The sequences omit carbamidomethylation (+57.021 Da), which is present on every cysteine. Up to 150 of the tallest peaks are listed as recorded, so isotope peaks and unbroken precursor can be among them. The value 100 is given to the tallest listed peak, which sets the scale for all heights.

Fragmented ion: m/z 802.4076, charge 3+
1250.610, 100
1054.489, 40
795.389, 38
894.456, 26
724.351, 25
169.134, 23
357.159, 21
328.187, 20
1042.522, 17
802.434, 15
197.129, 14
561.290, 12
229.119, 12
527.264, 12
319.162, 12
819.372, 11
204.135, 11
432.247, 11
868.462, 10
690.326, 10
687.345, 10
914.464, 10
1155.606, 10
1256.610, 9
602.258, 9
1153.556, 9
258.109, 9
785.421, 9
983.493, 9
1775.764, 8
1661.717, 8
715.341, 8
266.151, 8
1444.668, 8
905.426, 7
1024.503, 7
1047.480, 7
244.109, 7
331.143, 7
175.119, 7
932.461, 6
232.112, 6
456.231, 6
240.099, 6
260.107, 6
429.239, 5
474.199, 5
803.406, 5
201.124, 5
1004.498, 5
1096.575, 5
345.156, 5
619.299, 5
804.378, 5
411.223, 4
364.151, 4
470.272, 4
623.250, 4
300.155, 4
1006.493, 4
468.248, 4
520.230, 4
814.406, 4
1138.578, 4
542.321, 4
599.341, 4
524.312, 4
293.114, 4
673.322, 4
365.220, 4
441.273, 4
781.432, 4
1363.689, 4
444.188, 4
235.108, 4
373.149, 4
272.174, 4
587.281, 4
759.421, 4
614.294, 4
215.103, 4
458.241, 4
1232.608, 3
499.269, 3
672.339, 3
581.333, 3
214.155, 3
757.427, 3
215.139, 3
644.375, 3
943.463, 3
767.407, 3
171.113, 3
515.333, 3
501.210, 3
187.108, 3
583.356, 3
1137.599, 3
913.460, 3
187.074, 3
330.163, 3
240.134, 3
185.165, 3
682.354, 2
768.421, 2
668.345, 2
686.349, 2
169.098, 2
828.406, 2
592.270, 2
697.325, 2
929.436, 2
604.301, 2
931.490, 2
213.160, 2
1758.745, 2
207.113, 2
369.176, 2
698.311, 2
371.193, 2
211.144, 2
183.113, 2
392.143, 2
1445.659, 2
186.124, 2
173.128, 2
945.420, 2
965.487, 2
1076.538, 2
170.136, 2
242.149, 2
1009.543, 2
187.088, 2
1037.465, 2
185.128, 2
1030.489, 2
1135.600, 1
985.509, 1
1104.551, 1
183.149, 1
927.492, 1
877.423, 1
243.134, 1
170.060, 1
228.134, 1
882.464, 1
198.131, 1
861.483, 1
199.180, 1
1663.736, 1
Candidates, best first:
#1 LDVLTGWEQIPVCVAYEIDGK	99%
Monoisotopic mass: 2404.1984 Da
Precursor mass error: +1.0 ppm
Share of listed intensity explained: 67%
Bond coverage: 18 of 20
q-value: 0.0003
Organism: Streptomyces rimosus
Observed mass: 2404.201 Da
Residues whose order the peaks leave open: L1-D2, G20-K21
Peak assignments: 169.134 int. PV-CO | 170.136 int. PV-CO isotope | 171.113 int. VA | 183.149 int. IP-CO | 185.165 int. VL-CO | 186.124 y2-H2O+ | 187.108 y2-NH3+ | 197.129 int. PV | 198.131 int. PV isotope | 201.124 a2+ | 204.135 y2+ | 207.113 int. AY-CO | 211.144 int. IP | 213.160 int. VL | 214.155 int. QI-CO | 215.103 int. DV | 215.139 int. LT | 229.119 b2+ | 232.112 int. VC-CO | 235.108 int. AY | 240.099 int. EQ-H2O | 242.149 int. QI | 243.134 int. EI | 244.109 int. GW | 258.109 int. EQ | 260.107 int. VC | 293.114 int. YE | 319.162 y3+ | 328.187 b3+ | 331.143 int. CVA | 345.156 int. TGW | 357.159 int. PVC | 364.151 int. AYE | 371.193 int. EQI | 373.149 int. GWE | 432.247 y4+ | 441.273 b4+ | 444.188 int. WEQ | 456.231 int. PVCV | 458.241 int. LTGW | 468.248 int. EQIP | 474.199 int. TGWE | 501.210 int. GWEQ | 524.312 b5-H2O+ | 527.264 int. PVCVA | 542.321 b5+ | 561.290 y5+ | 581.333 b6-H2O+ | 599.341 b6+ | 682.354 y12++ | 690.326 int. PVCVAY | 724.351 y6+ | 757.427 a7+ | 767.407 b7-H2O+ | 785.421 b7+ | 795.389 y7+ | 894.456 y8+ | 914.464 b8+ | 932.461 y16++ | 1024.503 b9-H2O+ | 1037.465 y9-NH3+ | 1042.522 b9+ | 1054.489 y9+ | 1137.599 b10-H2O+ | 1138.578 b10-NH3+ | 1153.556 y10+ | 1155.606 b10+ | 1232.608 y11-H2O+ | 1250.610 y11+ | 1363.689 y12+

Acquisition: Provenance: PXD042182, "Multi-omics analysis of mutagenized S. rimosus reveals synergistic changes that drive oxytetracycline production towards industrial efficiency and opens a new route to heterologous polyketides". Species sampled: Streptomyces rimosus subsp. rimosus. Experimental condition: material: cells. The peptides come from proteins digested with trypsin. Acquired on Q Exactive HF. The peak lists were processed by MaxQuant, which moves fragments of known charge to their 1+ m/z.